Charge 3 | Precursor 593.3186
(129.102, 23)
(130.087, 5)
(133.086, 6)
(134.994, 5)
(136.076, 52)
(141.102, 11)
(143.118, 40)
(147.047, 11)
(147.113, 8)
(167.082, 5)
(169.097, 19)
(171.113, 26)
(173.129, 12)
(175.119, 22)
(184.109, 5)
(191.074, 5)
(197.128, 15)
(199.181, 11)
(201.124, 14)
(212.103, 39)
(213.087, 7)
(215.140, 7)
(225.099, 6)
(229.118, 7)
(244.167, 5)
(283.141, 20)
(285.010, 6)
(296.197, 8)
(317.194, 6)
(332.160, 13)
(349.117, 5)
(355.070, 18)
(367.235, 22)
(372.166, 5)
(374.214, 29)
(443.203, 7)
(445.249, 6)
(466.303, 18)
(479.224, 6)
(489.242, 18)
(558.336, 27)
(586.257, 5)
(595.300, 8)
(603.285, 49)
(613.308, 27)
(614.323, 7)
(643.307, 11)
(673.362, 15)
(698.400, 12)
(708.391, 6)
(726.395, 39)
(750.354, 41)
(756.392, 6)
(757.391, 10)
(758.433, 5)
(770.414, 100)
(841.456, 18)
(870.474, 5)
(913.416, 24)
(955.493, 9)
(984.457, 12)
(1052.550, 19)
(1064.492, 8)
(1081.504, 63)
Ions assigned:
y1 175.12
y3 317.19
y4 445.25
y5 558.34
y6 673.36
y7 770.41
y8 841.46
y9 955.49
y10 1052.55
b2 225.10
b3 372.17
b4 443.20
b6 613.31
b7 726.40
b6-18 595.30
b7-18 708.39
a7 698.40
PNA internal 283.14
Matches:
  HSFAIGLPNAPDLQAAR: 0.99
Modifications: none; Chemical formula: C79H124N24O23; Matched intensity: 33%; Cleavages seen: 13 of 16; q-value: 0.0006

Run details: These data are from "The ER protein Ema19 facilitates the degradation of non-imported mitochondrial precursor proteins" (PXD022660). Organisms in this study: Chlamydomonas reinhardtii and Saccharomyces cerevisiae. Experimental condition: material: cell lysate; medium: full medium with 2% glucose; extract: GFP-Trap co-immunoprecipitation, on-bead tryptic digest. Digestion: trypsin. The peptides were measured on Q Exactive HF. The peak lists were processed by MaxQuant, which moves fragments of known charge to their 1+ m/z.